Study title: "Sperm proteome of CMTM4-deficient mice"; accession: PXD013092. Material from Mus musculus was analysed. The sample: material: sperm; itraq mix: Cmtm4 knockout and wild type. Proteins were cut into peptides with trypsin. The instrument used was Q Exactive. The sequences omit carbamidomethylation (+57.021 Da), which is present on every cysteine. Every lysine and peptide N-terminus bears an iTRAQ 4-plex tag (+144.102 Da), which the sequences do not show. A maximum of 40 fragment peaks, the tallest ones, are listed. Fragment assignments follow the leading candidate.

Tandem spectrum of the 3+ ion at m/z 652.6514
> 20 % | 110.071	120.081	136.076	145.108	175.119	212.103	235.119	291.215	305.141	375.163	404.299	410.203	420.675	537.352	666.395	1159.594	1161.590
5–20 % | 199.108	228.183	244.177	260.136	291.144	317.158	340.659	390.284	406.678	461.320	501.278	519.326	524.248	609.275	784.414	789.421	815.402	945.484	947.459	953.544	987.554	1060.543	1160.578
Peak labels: 404.299: y_2 +KL, 519.326: y_3 +D, 666.395: y_4 +F, 953.544: y_7 +STV, 260.136: b_1 +D, 375.163: b_2 +D, 609.275: b_4 +PH, 305.141: b_4^2+, 340.659: b_5^2+ +A, 420.675: b_6^2+ +C, 110.071: immonium H, 120.081: immonium F, 136.076: immonium Y, 145.108: whole tag
Likeliest peptide: DDPHACYSTVFDKL - 0.99
Chemical formula: C81[13C]6H130N20[15N]2O27S
Calculated monoisotopic mass: 1954.9338 Da
Share of listed intensity explained: 43%
Protein: Albumin (ALB, P02769)
Residues: 387-400
Taxon: Bos taurus
Neutral mass: 1954.932 Da
Specificity: one end was not made by the enzyme
Order not fixed by the main ion series: P3-H4, S8-V10, K13-L14